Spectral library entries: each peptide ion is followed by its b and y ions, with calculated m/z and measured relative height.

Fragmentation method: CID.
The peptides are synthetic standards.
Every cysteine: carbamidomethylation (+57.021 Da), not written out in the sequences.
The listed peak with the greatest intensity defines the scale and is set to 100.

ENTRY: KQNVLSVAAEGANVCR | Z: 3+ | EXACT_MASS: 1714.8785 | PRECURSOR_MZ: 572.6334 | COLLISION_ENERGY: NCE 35
| ProductMz | Height | Ion |
| ---: | ---: | ---: |
| 175.119 | 6 | y1 |
| 186.106 | 1 | b3(2+) |
| 257.161 | 1 | b2 |
| 292.182 | 1 | b5(2+) |
| 310.153 | 2 | y5(2+) |
| 335.150 | 46 | y2 |
| 338.663 | 3 | y6(2+) |
| 371.204 | 3 | b3 |
| 385.232 | 8 | b7(2+) |
| 403.185 | 6 | y7(2+) |
| 420.751 | 34 | b8(2+) |
| 434.218 | 23 | y3 |
| 438.703 | 12 | y8(2+) |
| 456.269 | 43 | b9(2+) |
| 470.272 | 12 | b4 |
| 474.222 | 8 | y9(2+) |
| 520.790 | 94 | b10(2+) |
| 523.756 | 3 | y10(2+) |
| 548.261 | 50 | y4 |
| 549.301 | 61 | b11(2+) |
| 567.272 | 2 | y11(2+) |
| 583.356 | 11 | b5 |
| 584.820 | 23 | b12(2+) |
| 619.298 | 31 | y5 |
| 623.814 | 4 | y12(2+) |
| 641.841 | 26 | b13(2+) |
| 670.388 | 8 | b6 |
| 673.348 | 2 | y13(2+) |
| 676.320 | 100 | y6 |
| 691.375 | 39 | b14(2+) |
| 730.370 | 2 | y14(2+) |
| 769.457 | 20 | b7 |
| 771.391 | 46 | b15(2+) |
| 794.399 | 4 | y15(2+) |
| 805.362 | 28 | y7 |
| 840.494 | 17 | b8 |
| 876.399 | 16 | y8 |
| 911.531 | 11 | b9 |
| 947.436 | 4 | y9 |
| 1040.573 | 4 | b10 |
| 1046.505 | 1 | y10 |
| 1097.595 | 1 | b11 |
| 1133.537 | 1 | y11 |
| 1168.632 | 1 | b12 |

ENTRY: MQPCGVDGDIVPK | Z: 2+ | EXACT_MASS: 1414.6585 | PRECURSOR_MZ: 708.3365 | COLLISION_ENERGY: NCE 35
| ProductMz | Height | Ion |
| ---: | ---: | ---: |
| 244.166 | 3 | y2 |
| 260.106 | 9 | b2 |
| 343.234 | 1 | y3 |
| 357.159 | 1 | b3 |
| 456.318 | 1 | y4 |
| 517.190 | 1 | b4 |
| 530.261 | 1 | y10(2+) |
| 571.345 | 1 | y5 |
| 574.211 | 1 | b5 |
| 578.787 | 100 | y11(2+) |
| 628.366 | 1 | y6 |
| 642.816 | 1 | y12(2+) |
| 673.280 | 3 | b6 |
| 743.393 | 4 | y7 |
| 788.307 | 1 | b7 |
| 842.462 | 1 | y8 |
| 845.328 | 1 | b8 |
| 899.483 | 2 | y9 |
| 960.355 | 1 | b9 |
| 1059.514 | 1 | y10 |
| 1073.439 | 1 | b10 |
| 1156.567 | 54 | y11 |
| 1172.507 | 8 | b11 |
| 1269.560 | 1 | b12 |

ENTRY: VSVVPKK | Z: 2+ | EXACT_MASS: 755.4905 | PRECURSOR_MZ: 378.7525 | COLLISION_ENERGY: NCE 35
| ProductMz | Height | Ion |
| ---: | ---: | ---: |
| 147.113 | 8 | y1 |
| 187.108 | 32 | b2 |
| 236.168 | 2 | y4(2+) |
| 275.208 | 1 | y2 |
| 285.702 | 26 | y5(2+) |
| 286.176 | 26 | b3 |
| 329.218 | 27 | y6(2+) |
| 372.261 | 100 | y3 |
| 385.245 | 3 | b4 |
| 471.329 | 49 | y4 |
| 482.297 | 7 | b5 |
| 570.397 | 94 | y5 |
| 610.392 | 5 | b6 |
| 657.429 | 40 | y6 |

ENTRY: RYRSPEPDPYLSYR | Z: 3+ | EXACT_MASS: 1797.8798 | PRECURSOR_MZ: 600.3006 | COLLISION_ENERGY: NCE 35
| ProductMz | Height | Ion |
| ---: | ---: | ---: |
| 175.119 | 1 | y1 |
| 213.111 | 1 | y3(2+) |
| 238.640 | 1 | b3(2+) |
| 282.156 | 1 | b4(2+) |
| 320.172 | 1 | b2 |
| 330.682 | 1 | b5(2+) |
| 338.182 | 1 | y2 |
| 395.204 | 15 | b6(2+) |
| 399.711 | 1 | y6(2+) |
| 425.214 | 1 | y3 |
| 443.730 | 1 | b7(2+) |
| 457.224 | 1 | y7(2+) |
| 476.273 | 1 | b3 |
| 501.244 | 100 | b8(2+) |
| 505.751 | 1 | y8(2+) |
| 538.298 | 1 | y4 |
| 549.770 | 1 | b9(2+) |
| 563.305 | 1 | b4 |
| 570.272 | 1 | y9(2+) |
| 618.798 | 1 | y10(2+) |
| 631.302 | 1 | b10(2+) |
| 660.358 | 1 | b5 |
| 662.314 | 1 | y11(2+) |
| 687.844 | 1 | b11(2+) |
| 701.362 | 1 | y5 |
| 731.360 | 2 | b12(2+) |
| 740.365 | 1 | y12(2+) |
| 789.400 | 1 | b6 |
| 798.414 | 71 | y6 |
| 812.891 | 3 | b13(2+) |
| 821.897 | 2 | y13(2+) |
| 886.453 | 1 | b7 |
| 913.441 | 1 | y7 |
| 1001.480 | 1 | b8 |
| 1010.494 | 5 | y8 |
| 1139.537 | 1 | y9 |
| 1236.589 | 1 | y10 |
| 1261.596 | 1 | b10 |
| 1323.622 | 1 | y11 |
| 1461.712 | 1 | b12 |

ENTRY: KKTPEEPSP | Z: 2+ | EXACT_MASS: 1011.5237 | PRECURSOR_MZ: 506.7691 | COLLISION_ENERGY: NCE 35
| ProductMz | Height | Ion |
| ---: | ---: | ---: |
| 203.103 | 13 | y2 |
| 228.152 | 3 | b4(2+) |
| 257.197 | 17 | b2 |
| 300.155 | 41 | y3 |
| 357.195 | 5 | b6(2+) |
| 358.245 | 30 | b3 |
| 405.721 | 8 | b7(2+) |
| 429.198 | 30 | y4 |
| 442.722 | 25 | y8(2+) |
| 449.237 | 100 | b8(2+) |
| 455.298 | 15 | b4 |
| 558.241 | 3 | y5 |
| 584.340 | 17 | b5 |
| 655.293 | 55 | y6 |
| 713.383 | 68 | b6 |
| 756.341 | 33 | y7 |
| 810.436 | 7 | b7 |
| 884.436 | 21 | y8 |
| 897.468 | 79 | b8 |

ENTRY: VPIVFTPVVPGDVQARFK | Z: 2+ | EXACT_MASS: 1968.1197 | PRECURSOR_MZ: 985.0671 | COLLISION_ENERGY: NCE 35
| ProductMz | Height | Ion |
| ---: | ---: | ---: |
| 294.181 | 1 | y2 |
| 310.213 | 6 | b3 |
| 409.281 | 5 | b4 |
| 450.282 | 1 | y3 |
| 509.277 | 1 | y9(2+) |
| 521.319 | 2 | y4 |
| 556.349 | 4 | b5 |
| 608.346 | 1 | y11(2+) |
| 649.378 | 2 | y5 |
| 656.872 | 6 | y12(2+) |
| 657.397 | 13 | b6 |
| 707.396 | 5 | y13(2+) |
| 748.446 | 19 | y6 |
| 754.450 | 5 | b7 |
| 780.930 | 7 | y14(2+) |
| 830.464 | 13 | y15(2+) |
| 838.480 | 3 | b16(2+) |
| 853.518 | 11 | b8 |
| 863.473 | 3 | y7 |
| 887.007 | 4 | y16(2+) |
| 912.014 | 9 | b17(2+) |
| 920.495 | 17 | y8 |
| 935.533 | 15 | y17(2+) |
| 952.587 | 51 | b9 |
| 1017.548 | 67 | y9 |
| 1049.639 | 2 | b10 |
| 1106.661 | 1 | b11 |
| 1116.616 | 14 | y10 |
| 1215.684 | 5 | y11 |
| 1221.688 | 7 | b12 |
| 1312.737 | 100 | y12 |
| 1320.756 | 1 | b13 |
| 1413.785 | 28 | y13 |
| 1448.815 | 1 | b14 |
| 1519.852 | 1 | b15 |
| 1560.853 | 17 | y14 |
| 1659.922 | 3 | y15 |
| 1675.953 | 1 | b16 |
| 1773.006 | 1 | y16 |
| 1823.021 | 1 | b17 |
| 1870.058 | 1 | y17 |

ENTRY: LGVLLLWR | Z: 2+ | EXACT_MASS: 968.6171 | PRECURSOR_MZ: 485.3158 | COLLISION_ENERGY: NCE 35
| ProductMz | Height | Ion |
| ---: | ---: | ---: |
| 171.113 | 6 | b2 |
| 175.119 | 11 | y1 |
| 270.181 | 43 | b3 |
| 294.187 | 1 | y4(2+) |
| 350.729 | 56 | y5(2+) |
| 361.198 | 65 | y2 |
| 383.265 | 49 | b4 |
| 400.263 | 25 | y6(2+) |
| 428.774 | 10 | y7(2+) |
| 474.282 | 97 | y3 |
| 496.349 | 43 | b5 |
| 587.366 | 100 | y4 |
| 609.433 | 40 | b6 |
| 700.450 | 83 | y5 |
| 795.513 | 13 | b7 |
| 799.519 | 19 | y6 |
| 856.540 | 12 | y7 |

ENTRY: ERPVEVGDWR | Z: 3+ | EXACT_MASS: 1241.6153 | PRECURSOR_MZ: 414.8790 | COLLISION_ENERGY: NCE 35
| ProductMz | Height | Ion |
| ---: | ---: | ---: |
| 175.119 | 2 | y1 |
| 181.103 | 1 | y2(2+) |
| 192.106 | 1 | b3(2+) |
| 238.616 | 2 | y3(2+) |
| 241.640 | 1 | b4(2+) |
| 267.127 | 21 | y4(2+) |
| 286.151 | 2 | b2 |
| 306.161 | 20 | b5(2+) |
| 316.661 | 55 | y5(2+) |
| 355.695 | 44 | b6(2+) |
| 361.198 | 16 | y2 |
| 381.182 | 3 | y6(2+) |
| 383.204 | 3 | b3 |
| 384.206 | 18 | b7(2+) |
| 430.717 | 1 | y7(2+) |
| 441.719 | 6 | b8(2+) |
| 476.225 | 21 | y3 |
| 479.243 | 1 | y8(2+) |
| 482.272 | 3 | b4 |
| 533.247 | 100 | y4 |
| 557.294 | 2 | y9(2+) |
| 611.315 | 37 | b5 |
| 632.315 | 27 | y5 |
| 710.383 | 4 | b6 |
| 761.358 | 1 | y6 |
| 767.405 | 1 | b7 |
| 882.432 | 1 | b8 |

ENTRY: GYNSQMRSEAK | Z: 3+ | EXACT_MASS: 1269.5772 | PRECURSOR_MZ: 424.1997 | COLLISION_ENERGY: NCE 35
| ProductMz | Height | Ion |
| ---: | ---: | ---: |
| 147.113 | 1 | y1 |
| 174.100 | 1 | y3(2+) |
| 218.150 | 2 | y2 |
| 221.092 | 9 | b2 |
| 295.666 | 1 | y5(2+) |
| 335.135 | 1 | b3 |
| 347.193 | 1 | y3 |
| 361.187 | 3 | y6(2+) |
| 434.225 | 1 | y4 |
| 462.703 | 1 | b8(2+) |
| 468.732 | 9 | y8(2+) |
| 525.753 | 100 | y9(2+) |
| 550.226 | 1 | b5 |
| 562.743 | 1 | b10(2+) |
| 590.326 | 1 | y5 |
| 607.285 | 1 | y10(2+) |
| 681.266 | 1 | b6 |
| 721.366 | 1 | y6 |
| 837.367 | 1 | b7 |
| 849.425 | 1 | y7 |

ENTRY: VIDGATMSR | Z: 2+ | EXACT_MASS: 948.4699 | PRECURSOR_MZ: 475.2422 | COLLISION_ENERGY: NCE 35
| ProductMz | Height | Ion |
| ---: | ---: | ---: |
| 175.119 | 1 | y1 |
| 213.160 | 21 | b2 |
| 262.151 | 3 | y2 |
| 283.142 | 1 | y5(2+) |
| 328.187 | 7 | b3 |
| 369.166 | 1 | y7(2+) |
| 385.208 | 2 | b4 |
| 393.191 | 5 | y3 |
| 425.708 | 2 | y8(2+) |
| 456.245 | 7 | b5 |
| 494.239 | 15 | y4 |
| 557.293 | 3 | b6 |
| 565.276 | 4 | y5 |
| 622.298 | 13 | y6 |
| 688.333 | 2 | b7 |
| 737.325 | 100 | y7 |
| 775.365 | 1 | b8 |
| 850.409 | 2 | y8 |

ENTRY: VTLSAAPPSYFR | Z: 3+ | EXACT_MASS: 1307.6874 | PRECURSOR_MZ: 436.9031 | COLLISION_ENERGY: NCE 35
| ProductMz | Height | Ion |
| ---: | ---: | ---: |
| 175.119 | 34 | y1 |
| 201.123 | 5 | b2 |
| 243.129 | 1 | y3(2+) |
| 314.207 | 1 | b3 |
| 322.187 | 9 | y2 |
| 335.171 | 4 | y5(2+) |
| 383.698 | 29 | y6(2+) |
| 401.239 | 20 | b4 |
| 419.216 | 100 | y7(2+) |
| 454.735 | 3 | y8(2+) |
| 472.277 | 4 | b5 |
| 485.251 | 2 | y3 |
| 498.251 | 1 | y9(2+) |
| 543.314 | 21 | b6 |
| 554.793 | 3 | y10(2+) |
| 572.283 | 1 | y4 |
| 640.366 | 1 | b7 |
| 669.336 | 4 | y5 |
| 737.419 | 1 | b8 |
| 766.388 | 1 | y6 |
| 987.515 | 1 | b10 |

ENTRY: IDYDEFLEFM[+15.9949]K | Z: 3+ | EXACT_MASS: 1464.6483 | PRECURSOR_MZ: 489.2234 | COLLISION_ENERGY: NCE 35
| ProductMz | Height | Ion |
| ---: | ---: | ---: |
| 147.113 | 9 | y1 |
| 221.112 | 12 | y3(2+) |
| 229.118 | 1 | b2 |
| 294.148 | 3 | y2 |
| 342.175 | 2 | y5(2+) |
| 392.182 | 2 | b3 |
| 415.709 | 35 | y6(2+) |
| 441.217 | 4 | y3 |
| 480.231 | 100 | y7(2+) |
| 507.209 | 61 | b4 |
| 570.259 | 3 | y4 |
| 619.276 | 10 | y9(2+) |
| 636.251 | 61 | b5 |
| 676.789 | 4 | y10(2+) |
| 783.320 | 1 | b6 |
| 830.412 | 17 | y6 |
| 896.404 | 1 | b7 |
| 959.454 | 4 | y7 |
| 1025.446 | 1 | b8 |
| 1172.515 | 1 | b9 |

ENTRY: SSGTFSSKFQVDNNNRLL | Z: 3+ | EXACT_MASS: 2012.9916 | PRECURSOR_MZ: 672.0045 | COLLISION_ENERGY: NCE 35
| ProductMz | Height | Ion |
| ---: | ---: | ---: |
| 201.147 | 1 | y3(2+) |
| 232.093 | 1 | b3 |
| 245.186 | 5 | y2 |
| 258.169 | 1 | y4(2+) |
| 315.190 | 6 | y5(2+) |
| 333.140 | 8 | b4 |
| 372.212 | 2 | y6(2+) |
| 401.287 | 4 | y3 |
| 429.725 | 7 | y7(2+) |
| 465.222 | 1 | b9(2+) |
| 479.259 | 6 | y8(2+) |
| 480.209 | 11 | b5 |
| 515.330 | 13 | y4 |
| 529.251 | 14 | b10(2+) |
| 543.289 | 9 | y9(2+) |
| 567.241 | 6 | b6 |
| 578.785 | 16 | b11(2+) |
| 616.823 | 18 | y10(2+) |
| 629.373 | 39 | y5 |
| 636.299 | 22 | b12(2+) |
| 654.273 | 60 | b7 |
| 680.870 | 7 | y11(2+) |
| 693.320 | 7 | b13(2+) |
| 724.386 | 33 | y12(2+) |
| 743.416 | 22 | y6 |
| 750.342 | 13 | b14(2+) |
| 767.902 | 100 | y13(2+) |
| 782.368 | 9 | b8 |
| 807.363 | 9 | b15(2+) |
| 841.436 | 98 | y14(2+) |
| 858.443 | 35 | y7 |
| 885.414 | 57 | b16(2+) |
| 891.960 | 18 | y15(2+) |
| 920.471 | 89 | y16(2+) |
| 929.436 | 6 | b9 |
| 941.956 | 73 | b17(2+) |
| 957.511 | 13 | y8 |
| 963.987 | 5 | y17(2+) |
| 1057.495 | 5 | b10 |
| 1085.570 | 2 | y9 |
| 1156.563 | 4 | b11 |
| 1232.638 | 1 | y10 |
| 1271.590 | 1 | b12 |